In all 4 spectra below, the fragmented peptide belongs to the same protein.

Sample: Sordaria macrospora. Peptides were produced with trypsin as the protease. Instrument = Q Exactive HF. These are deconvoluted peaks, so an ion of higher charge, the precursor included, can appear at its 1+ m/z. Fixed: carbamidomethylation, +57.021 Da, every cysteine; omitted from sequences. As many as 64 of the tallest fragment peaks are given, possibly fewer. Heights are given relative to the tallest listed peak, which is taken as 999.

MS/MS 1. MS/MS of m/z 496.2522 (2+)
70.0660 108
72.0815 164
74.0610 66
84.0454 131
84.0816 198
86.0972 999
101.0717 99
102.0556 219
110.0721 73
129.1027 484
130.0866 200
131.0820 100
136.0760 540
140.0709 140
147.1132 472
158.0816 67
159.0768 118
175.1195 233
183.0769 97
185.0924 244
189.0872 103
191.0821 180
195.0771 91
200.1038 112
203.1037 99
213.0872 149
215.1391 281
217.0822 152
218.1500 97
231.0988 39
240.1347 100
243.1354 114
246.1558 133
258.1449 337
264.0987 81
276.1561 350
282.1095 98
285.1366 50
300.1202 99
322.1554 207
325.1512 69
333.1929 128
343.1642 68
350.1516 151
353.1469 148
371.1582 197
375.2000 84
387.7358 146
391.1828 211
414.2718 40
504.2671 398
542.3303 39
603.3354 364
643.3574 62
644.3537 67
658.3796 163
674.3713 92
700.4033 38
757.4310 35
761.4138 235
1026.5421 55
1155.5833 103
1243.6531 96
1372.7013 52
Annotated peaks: Imm-V 72.0815; Imm-T 74.0610; Imm-E-H2O 84.0454; Imm-K-NH3 84.0816; Imm-L/I 86.0972; a1 102.0556; y1-H2O 129.1027; y1-NH3 130.0866; int. SA-CO 131.0820; y1 147.1132; int. SA 159.0768; int. TS 189.0872; a2 203.1037; b2-H2O 213.0872; b2 231.0988; y2-H2O 258.1449; y2 276.1561; b3-H2O 300.1202; b4-H2O 371.1582; y3 391.1828; y4 504.2671; y5 603.3354; y6 674.3713
Top hit: ETSAVLDEK
Certainty: almost certain

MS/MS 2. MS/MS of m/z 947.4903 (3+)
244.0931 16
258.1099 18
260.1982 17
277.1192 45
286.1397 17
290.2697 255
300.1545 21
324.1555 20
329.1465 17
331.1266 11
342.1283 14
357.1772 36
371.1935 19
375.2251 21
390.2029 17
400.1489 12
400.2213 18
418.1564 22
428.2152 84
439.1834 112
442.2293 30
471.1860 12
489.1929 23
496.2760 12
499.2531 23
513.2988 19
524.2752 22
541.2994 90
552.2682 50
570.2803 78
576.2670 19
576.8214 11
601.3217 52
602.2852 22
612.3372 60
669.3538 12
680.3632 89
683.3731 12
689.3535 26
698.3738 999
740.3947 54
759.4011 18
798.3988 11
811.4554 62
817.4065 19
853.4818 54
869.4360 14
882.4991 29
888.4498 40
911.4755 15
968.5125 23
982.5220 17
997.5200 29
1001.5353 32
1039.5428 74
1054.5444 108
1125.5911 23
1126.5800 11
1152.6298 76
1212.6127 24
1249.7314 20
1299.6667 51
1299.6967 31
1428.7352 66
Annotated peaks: int. AGD 244.0931; int. ADA 258.1099; y2 260.1982; int. FE 277.1192; int. VAD 286.1397; int. DAI 300.1545; int. PPE 324.1555; int. SAGD 331.1266; int. PED 342.1283; b4 357.1772; int. ADAI 371.1935; y3 375.2251; int. LFE 390.2029; a5 400.2213; b5 428.2152; int. PPED 439.1834; b6 541.2994; int. PPEDL 552.2682; y5 601.3217; b7 612.3372; y6-H2O 680.3632; y6 698.3738; b8 740.3947; y7 811.4554; b9 853.4818; y8 882.4991; b10 968.5125; y9 997.5200; b11 1039.5428; y10 1054.5444; y11 1125.5911; b12 1152.6298; y12 1212.6127; b13 1299.6967; b14 1428.7352
Top hit: AVADAIAQIDALFEISSAGDAIPPEDLK
Certainty: almost certain

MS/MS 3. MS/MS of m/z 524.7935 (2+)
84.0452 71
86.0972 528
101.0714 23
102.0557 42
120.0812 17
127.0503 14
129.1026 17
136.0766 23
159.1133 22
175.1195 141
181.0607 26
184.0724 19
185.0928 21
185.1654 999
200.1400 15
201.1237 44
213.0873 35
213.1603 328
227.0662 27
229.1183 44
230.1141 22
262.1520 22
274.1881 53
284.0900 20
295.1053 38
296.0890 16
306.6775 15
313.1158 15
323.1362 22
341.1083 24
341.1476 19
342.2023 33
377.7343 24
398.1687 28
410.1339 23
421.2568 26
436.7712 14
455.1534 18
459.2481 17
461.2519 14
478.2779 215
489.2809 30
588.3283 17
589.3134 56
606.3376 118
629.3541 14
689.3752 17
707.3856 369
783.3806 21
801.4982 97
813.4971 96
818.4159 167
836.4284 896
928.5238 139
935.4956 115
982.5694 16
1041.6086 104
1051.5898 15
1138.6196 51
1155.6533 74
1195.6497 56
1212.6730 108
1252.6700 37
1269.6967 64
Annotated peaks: Imm-E-H2O 84.0452; Imm-L/I 86.0972; Imm-Q 101.0714; Imm-E 102.0557; Imm-F 120.0812; y1 175.1195; a2 185.1654; int. VE-CO 201.1237; b2 213.1603; int. VE 229.1183; int. TQ 230.1141; y2 274.1881; b3 342.2023; y3 421.2568; y8-H2O²⁺ 459.2481; y4-NH3 461.2519; y4 478.2779; y5-NH3 589.3134; y5 606.3376; y6-H2O 689.3752; y6 707.3856; y7-H2O 818.4159; y7 836.4284; y8 935.4956
Top hit: LVETQGFVR
Certainty: almost certain

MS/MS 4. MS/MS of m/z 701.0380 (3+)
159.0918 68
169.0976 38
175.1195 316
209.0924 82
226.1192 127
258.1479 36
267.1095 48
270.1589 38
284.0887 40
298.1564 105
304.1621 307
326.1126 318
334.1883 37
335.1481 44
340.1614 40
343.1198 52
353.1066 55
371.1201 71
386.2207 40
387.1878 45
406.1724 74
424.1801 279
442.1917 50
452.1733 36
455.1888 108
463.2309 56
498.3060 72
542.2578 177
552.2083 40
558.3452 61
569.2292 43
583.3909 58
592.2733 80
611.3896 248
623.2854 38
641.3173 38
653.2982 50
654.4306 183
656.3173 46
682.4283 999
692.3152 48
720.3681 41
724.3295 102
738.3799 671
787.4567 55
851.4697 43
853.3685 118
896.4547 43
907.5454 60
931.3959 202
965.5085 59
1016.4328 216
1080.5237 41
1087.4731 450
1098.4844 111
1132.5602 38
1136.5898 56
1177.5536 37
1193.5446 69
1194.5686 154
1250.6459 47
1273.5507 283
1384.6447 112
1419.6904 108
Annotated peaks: y2-H2O 258.1479; int. PVH 334.1883; int. PQN 340.1614; y3-H2O 387.1878; int. PQND 455.1888; int. PVHE 463.2309; b4 498.3060; y4 542.2578; int. PQNDN 569.2292; a5 583.3909; int. PVHEE 592.2733; b5 611.3896; y5 641.3173; y11-NH3²⁺ 653.2982; a6 654.4306; b6 682.4283; y6-H2O 720.3681; y6 738.3799; y7 851.4697; b8 907.5454; y8 965.5085; y9 1080.5237; b10 1136.5898; y10-NH3 1177.5536; y10 1194.5686; b11 1250.6459; y12 1419.6904
Top hit: IRDLLAPQNDNLPVHEEK
Certainty: almost certain

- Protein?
  Kinesin-like protein (SMACR_04781, A0A8S9A8R2).

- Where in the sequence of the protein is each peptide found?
  IRDLLAPQNDNLPVHEEK (143-160), ETSAVLDEK (541-549), AVADAIAQIDALFEISSAGDAIPPEDLK (577-604), LVETQGFVR (610-618).

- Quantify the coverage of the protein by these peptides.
  A total of 64 of 926 residues (7%).